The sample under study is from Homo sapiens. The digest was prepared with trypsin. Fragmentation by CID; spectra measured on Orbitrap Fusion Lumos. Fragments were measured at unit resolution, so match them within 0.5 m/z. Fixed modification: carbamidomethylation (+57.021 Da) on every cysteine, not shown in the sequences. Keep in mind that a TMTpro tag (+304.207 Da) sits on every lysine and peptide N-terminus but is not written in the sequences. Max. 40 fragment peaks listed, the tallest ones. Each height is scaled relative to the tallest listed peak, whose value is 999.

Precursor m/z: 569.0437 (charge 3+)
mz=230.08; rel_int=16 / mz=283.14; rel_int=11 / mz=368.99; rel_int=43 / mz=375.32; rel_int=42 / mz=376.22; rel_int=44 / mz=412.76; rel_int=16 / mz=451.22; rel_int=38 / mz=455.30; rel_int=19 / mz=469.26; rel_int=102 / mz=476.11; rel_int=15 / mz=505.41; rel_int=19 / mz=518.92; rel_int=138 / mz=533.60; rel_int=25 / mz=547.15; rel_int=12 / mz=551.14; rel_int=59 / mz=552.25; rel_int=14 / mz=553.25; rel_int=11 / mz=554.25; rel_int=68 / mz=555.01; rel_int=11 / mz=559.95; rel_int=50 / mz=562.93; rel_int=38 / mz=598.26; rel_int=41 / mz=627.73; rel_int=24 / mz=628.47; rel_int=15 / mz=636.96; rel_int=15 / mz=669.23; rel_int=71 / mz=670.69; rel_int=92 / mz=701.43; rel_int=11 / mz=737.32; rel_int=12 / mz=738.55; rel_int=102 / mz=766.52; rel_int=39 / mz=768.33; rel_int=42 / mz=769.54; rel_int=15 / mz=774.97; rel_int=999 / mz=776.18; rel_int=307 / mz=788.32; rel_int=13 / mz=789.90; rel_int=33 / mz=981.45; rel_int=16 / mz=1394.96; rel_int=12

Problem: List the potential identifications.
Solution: KSLVAFK 0.99

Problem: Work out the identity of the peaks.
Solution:
m/z 518.92: b4^2+
m/z 469.26: b3^2+
m/z 669.23: y3
m/z 554.25: b5^2+
m/z 768.33: y4
m/z 598.26: y2
m/z 562.93: parent-18^3+
m/z 451.22: y1
m/z 627.73: b6^2+

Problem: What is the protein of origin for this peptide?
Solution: Replication protein A 32 kDa subunit (RPA2, P15927), residues 139 to 145.

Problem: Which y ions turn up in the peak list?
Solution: y1, y2, y3 and y4.